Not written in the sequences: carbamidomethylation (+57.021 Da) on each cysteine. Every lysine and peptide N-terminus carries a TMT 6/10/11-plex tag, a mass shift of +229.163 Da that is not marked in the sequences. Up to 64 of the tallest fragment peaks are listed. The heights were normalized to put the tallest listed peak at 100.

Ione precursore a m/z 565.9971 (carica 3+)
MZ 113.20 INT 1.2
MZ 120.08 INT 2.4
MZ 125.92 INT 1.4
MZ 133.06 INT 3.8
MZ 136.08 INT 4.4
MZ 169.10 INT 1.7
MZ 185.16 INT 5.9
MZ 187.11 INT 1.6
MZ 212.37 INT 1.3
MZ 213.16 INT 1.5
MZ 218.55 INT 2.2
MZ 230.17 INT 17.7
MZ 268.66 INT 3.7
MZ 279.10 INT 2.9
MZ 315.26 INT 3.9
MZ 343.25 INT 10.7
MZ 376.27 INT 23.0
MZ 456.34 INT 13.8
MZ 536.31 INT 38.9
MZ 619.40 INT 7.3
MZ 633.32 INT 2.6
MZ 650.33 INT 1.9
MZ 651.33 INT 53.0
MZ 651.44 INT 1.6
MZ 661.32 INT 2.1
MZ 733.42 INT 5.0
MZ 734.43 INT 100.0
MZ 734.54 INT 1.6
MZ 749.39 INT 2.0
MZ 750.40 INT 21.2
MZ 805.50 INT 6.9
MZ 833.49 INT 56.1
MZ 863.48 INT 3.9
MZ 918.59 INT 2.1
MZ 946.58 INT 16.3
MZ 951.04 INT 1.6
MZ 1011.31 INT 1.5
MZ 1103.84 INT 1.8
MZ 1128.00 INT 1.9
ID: LLYDVLVDCK - almost certain
Modified residues: only the fixed ones
Monoisotopic mass: 1694.9683 Da
Precursor mass error: +0.7 ppm
Share of listed intensity explained: 91%
Organism: Gallus gallus
Peak assignments: 376.27 = y1, 536.31 = y2, 268.66 = y2^2+, 651.33 = y3, 750.40 = y4, 863.48 = y5, 343.25 = b1, 456.34 = b2, 619.40 = b3, 734.43 = b4, 833.49 = b5, 946.58 = b6, 633.32 = y3-H2O, 315.26 = a1, 805.50 = a5, 185.16 = internal VL-CO, 213.16 = internal VL, 279.10 = internal YD, 136.08 = Y immonium, 230.17 = whole tag

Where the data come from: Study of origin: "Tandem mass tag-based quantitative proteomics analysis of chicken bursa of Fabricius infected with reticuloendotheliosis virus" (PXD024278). The analysed material came from Gallus gallus. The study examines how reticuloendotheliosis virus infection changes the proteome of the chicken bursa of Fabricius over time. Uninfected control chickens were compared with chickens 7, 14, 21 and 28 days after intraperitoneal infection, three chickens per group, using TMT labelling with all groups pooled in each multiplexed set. Recorded for this sample: strain: specific-pathogen-free chicken; material: bursa of Fabricius; fraction: 5. The peptides come from proteins digested with trypsin. Measured on Q Exactive Plus (HCD).